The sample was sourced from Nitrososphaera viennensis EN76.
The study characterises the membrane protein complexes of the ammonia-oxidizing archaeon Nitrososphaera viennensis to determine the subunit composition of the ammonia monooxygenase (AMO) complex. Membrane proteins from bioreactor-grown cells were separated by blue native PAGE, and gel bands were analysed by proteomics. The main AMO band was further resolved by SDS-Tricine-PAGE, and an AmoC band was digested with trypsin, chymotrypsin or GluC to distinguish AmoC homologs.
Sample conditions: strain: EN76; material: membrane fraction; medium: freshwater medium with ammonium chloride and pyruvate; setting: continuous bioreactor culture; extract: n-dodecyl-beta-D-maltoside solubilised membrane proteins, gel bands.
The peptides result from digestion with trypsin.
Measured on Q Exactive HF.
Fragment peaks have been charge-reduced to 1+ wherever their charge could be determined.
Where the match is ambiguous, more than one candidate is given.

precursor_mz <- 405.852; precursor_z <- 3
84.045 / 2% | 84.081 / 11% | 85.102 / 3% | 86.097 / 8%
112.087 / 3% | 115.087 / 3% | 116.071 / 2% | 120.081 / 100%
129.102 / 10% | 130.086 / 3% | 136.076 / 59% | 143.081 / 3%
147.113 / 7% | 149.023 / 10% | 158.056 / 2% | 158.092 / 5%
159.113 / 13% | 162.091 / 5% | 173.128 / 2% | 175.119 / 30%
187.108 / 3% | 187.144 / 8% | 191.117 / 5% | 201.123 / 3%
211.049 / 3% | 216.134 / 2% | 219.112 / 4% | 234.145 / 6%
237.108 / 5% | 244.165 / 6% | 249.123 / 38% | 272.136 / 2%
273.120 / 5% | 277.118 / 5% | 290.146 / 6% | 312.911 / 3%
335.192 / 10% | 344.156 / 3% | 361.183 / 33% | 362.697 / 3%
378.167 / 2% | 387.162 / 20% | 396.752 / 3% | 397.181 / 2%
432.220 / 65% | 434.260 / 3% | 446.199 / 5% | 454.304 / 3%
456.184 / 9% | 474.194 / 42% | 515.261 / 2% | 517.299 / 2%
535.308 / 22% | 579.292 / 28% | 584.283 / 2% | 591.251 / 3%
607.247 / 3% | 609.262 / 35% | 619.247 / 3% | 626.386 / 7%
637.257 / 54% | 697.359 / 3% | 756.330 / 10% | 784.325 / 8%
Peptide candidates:
* RDDSYFAADR [confident]
PTMs: none; Calculated monoisotopic mass: 1214.5316 Da; Bond coverage: 8 of 9; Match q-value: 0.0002; Protein match: Uncharacterized protein (NVIE_013950, A0A060HK17); Species: Nitrososphaera viennensis; Observed mass: 1214.534 Da
Peak annotations: 120.081: immonium F, 432.220: y4, 136.076: immonium Y, 637.257: b5, 474.194: b4, 609.262: a5, 361.183: y3, 175.119: y1, 579.292: y5, 387.162: b3, 756.330: a6, 456.184: b4-H2O, 784.325: b6, 290.146: y2, 273.120: y2-NH3, 158.092: y1-NH3, 446.199: a4, 191.117: internal FA-CO, 219.112: internal FA, 112.087: immonium R-NH3, 344.156: y3-NH3, 115.087: internal AA-CO, 619.247: b5-H2O, 143.081: internal AA, 272.136: b2